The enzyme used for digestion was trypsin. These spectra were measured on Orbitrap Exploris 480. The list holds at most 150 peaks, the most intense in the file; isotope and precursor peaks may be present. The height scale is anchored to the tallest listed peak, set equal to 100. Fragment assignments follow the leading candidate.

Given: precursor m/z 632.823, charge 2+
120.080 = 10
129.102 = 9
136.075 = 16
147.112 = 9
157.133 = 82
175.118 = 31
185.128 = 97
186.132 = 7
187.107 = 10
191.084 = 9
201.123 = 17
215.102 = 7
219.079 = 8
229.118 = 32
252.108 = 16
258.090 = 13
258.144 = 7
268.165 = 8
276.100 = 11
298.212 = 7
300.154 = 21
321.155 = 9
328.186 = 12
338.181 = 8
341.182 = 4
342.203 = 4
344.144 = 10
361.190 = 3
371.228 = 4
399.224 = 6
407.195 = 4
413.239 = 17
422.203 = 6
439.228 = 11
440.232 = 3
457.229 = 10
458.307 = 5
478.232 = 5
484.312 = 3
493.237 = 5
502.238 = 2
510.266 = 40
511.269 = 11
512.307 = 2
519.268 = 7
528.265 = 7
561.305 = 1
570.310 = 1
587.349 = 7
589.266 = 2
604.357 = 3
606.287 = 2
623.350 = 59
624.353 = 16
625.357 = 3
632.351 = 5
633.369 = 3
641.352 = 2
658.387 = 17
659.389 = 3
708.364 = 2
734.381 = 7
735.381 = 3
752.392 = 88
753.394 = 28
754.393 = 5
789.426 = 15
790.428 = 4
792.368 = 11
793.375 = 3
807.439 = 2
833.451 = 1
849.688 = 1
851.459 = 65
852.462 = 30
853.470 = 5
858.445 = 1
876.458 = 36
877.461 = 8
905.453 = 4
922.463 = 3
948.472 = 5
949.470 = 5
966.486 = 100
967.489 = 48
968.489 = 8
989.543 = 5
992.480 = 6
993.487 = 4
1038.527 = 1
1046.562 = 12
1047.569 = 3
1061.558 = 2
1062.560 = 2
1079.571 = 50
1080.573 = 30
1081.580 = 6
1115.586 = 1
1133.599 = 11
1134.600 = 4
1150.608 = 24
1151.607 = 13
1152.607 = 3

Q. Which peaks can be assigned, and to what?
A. y1 175.118, a2 191.084, b2 219.079, b3-18 258.090, b3 276.100, y4 458.307, y5 587.349, y6 658.387, y6 isotope 659.389, y7 789.426, y7 isotope 790.428, y8-18 858.445, y8 876.458, y8 isotope 877.461, y9 989.543, y10 1046.562, y10 isotope 1047.569, y11-18 1115.586, y11 1133.599, y11 isotope 1134.600

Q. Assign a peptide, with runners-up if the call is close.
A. MSGLSMAEVLAR
Certainty: 0.99
Alternatives: nothing close
Probably mixed in: LALDVEIATYR (2+), giving b2 185.128, b3 298.212, y2 338.181, b4 413.239, y3 439.228, y4 510.266, b5 512.307, y5 623.350, b6 641.352, y6 752.392, y7 851.459, y8 966.486, y9 1079.571, y10 1150.608